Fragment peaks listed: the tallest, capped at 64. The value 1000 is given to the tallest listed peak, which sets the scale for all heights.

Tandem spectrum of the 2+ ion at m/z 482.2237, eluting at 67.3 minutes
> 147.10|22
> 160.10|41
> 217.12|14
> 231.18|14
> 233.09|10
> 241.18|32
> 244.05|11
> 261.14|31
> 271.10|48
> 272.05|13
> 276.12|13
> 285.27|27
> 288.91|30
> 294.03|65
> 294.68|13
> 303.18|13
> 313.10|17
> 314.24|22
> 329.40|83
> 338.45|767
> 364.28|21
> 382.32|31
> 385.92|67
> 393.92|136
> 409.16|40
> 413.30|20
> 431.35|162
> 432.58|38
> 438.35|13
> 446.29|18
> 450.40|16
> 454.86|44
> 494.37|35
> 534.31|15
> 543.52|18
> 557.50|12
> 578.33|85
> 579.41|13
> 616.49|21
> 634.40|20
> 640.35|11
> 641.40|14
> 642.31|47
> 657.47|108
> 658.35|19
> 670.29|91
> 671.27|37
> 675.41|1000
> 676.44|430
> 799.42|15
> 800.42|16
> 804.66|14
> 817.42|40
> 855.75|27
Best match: [+27.9949]-MEPFHFK
Confidence: 0.80
Precursor neutral mass: 962.433 Da
Annotation: y5 (675.41); y5++ (338.45); y5 isotope (676.44); y3 (431.35); y6-H2O++ (393.92); y5-H2O (657.47); b5 (670.29); y4 (578.33); y2 (294.03); b2-H2O (271.10); a5 (642.31); b1 (160.10); b6 (817.42); b5 isotope (671.27); a2 (261.14); y1 (147.10); y4 isotope (579.41)

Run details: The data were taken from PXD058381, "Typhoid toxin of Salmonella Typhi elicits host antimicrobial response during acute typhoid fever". The biological source of the sample is Homo sapiens. The sample: material: blood plasma, immunodepleted of 14 abundant proteins. enzyme=trypsin. The measurements used LTQ Orbitrap Elite as the mass spectrometer and CID for fragmentation. Low-resolution MS/MS; allow 0.5 m/z on fragment masses.